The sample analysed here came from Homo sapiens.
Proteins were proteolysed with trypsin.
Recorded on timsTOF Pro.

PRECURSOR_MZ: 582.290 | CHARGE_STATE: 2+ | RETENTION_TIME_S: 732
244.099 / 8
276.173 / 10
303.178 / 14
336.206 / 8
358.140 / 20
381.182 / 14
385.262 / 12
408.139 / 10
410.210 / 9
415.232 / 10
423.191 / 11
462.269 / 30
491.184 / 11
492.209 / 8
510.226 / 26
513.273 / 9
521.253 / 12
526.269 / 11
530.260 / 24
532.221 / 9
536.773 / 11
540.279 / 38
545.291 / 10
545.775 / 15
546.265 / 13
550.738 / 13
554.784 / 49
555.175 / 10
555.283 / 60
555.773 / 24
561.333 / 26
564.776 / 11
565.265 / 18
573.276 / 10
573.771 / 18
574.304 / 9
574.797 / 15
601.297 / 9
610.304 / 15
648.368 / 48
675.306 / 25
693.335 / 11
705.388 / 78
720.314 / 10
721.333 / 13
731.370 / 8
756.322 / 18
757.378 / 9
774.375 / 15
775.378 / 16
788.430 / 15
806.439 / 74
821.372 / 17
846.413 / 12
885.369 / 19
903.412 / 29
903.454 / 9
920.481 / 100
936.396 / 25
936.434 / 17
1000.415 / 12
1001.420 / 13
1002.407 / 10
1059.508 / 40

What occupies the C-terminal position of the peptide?
Arginine [R].

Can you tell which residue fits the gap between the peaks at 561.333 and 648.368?
Peak-to-peak difference 87.035; matches serine (S), residue mass 87.032.

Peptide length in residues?
It has 11 residues.

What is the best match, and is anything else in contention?
NENTGSVSVTR (very strong)

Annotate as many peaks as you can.
920.48 [y9] | 705.39 [y7] | 806.44 [y8] | 648.37 [y6] | 462.27 [y4] | 561.33 [y5] | 358.14 [b3] | 573.77 [precursor-NH3^2+] | 788.43 [y8-H2O] | 573.28 [precursor-H2O^2+] | 903.45 [y9-NH3]

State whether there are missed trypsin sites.
None present.

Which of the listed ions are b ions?
b3.

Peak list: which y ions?
y4, y5, y6, y7, y8 and y9.